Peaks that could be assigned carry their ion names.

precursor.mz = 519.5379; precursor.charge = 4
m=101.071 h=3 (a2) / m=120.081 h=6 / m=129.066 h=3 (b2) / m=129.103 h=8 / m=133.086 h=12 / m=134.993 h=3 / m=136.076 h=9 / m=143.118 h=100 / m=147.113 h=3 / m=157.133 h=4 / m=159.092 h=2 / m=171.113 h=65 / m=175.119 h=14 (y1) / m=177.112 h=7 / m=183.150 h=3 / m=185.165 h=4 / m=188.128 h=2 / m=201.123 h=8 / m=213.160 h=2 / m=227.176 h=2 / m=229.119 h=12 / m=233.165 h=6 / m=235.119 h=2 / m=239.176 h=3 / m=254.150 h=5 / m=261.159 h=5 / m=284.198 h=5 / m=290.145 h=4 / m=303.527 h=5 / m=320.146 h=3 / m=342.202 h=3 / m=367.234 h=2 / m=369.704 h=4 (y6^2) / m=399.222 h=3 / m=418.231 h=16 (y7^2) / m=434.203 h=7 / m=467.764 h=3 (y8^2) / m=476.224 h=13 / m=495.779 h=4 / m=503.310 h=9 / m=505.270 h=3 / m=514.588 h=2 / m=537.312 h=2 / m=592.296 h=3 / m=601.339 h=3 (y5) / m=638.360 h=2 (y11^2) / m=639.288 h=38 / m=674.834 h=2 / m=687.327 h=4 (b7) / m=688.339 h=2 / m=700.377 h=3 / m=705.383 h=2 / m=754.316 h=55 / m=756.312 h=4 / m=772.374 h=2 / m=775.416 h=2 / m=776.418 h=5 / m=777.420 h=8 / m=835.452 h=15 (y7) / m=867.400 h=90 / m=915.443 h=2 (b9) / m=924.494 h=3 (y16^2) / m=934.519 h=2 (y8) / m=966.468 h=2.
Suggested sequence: AGVDKSEIDLLVPHQANIR [highly likely]
Modified residues: none | Formula: C90H151N27O29 | Monoisotopic mass: 2074.1171 Da | Explained intensity: 12% | Order not fixed by the main ion series: A1-G2, D4-E7, Q15-I18

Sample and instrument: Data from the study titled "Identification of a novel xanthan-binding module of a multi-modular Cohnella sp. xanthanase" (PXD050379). Sample organism: Cohnella sp. Conditions of this sample: strain: 56 VKM B-36720; genome: JAZDQE000000000; material: culture supernatant (secretome); extract: in-gel tryptic digest. The digesting enzyme was trypsin. How were the spectra acquired? On Q Exactive HF, using HCD.